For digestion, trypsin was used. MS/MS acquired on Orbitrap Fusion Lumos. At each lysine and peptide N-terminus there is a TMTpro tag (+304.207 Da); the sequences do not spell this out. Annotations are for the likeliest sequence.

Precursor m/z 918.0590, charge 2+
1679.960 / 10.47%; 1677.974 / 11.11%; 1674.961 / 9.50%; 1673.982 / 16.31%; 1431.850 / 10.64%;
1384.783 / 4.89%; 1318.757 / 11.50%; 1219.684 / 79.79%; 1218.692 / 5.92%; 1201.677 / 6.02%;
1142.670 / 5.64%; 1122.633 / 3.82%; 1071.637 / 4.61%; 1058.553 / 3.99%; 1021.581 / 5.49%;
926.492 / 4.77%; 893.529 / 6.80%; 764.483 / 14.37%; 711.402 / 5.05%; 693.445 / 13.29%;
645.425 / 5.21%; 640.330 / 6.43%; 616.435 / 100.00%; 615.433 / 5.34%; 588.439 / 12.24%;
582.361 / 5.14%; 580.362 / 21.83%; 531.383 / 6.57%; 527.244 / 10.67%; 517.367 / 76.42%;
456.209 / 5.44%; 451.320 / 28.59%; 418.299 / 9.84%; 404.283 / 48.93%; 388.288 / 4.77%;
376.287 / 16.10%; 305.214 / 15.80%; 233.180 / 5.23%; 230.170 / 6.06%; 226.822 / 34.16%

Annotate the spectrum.
ion	m/z
y1 +K	451.320
y2 +Q[+0.9840]	580.362
y3 +I	693.445
y4 +A	764.483
y5 +E	893.529
y6 +Q	1021.581
y7 +T	1122.633
y8 +P	1219.684
y9 +V	1318.757
y10 +L	1431.850
b1 +V	404.283
b2 +L	517.367
b3 +V	616.435
b7	1071.637
b8 +A	1142.670
y8-H2O	1201.677
a1	376.287
a3	588.439
int. PTQE	456.209
int. PTQEA	527.244
int. PTQEAI	640.330
whole tag	305.214

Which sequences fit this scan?
1. VLVPTQEAIQ[+0.9840]K [0.99]